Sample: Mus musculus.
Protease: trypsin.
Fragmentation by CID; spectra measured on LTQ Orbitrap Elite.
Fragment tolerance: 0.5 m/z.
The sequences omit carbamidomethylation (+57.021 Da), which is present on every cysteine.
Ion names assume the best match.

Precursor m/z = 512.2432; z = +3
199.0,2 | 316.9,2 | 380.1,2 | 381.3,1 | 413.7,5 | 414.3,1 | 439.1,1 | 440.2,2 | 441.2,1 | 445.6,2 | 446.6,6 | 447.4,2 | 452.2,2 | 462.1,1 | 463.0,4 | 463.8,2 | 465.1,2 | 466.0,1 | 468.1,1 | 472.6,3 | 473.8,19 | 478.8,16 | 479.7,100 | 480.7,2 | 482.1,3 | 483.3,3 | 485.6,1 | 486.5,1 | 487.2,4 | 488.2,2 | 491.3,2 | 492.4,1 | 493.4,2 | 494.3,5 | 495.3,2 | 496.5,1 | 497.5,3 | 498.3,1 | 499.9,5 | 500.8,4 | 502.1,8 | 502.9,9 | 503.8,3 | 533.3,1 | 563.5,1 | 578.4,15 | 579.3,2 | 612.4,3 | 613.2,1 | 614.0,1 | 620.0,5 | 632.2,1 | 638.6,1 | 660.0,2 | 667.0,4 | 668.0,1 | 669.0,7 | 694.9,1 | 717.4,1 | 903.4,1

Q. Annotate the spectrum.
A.
ion	m/z
y8++	465.1
y10++ +PE	578.4
y12+++ +PT[+79.9663]	478.8
b3 +TPT[+79.9663]	380.1
b9++	502.1
y11-H3PO4++	620.0
prec-H3PO4+++	479.7

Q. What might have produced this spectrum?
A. TPT[+79.9663]PEPAEVETRK [99%]

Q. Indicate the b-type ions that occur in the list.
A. b3 and b9.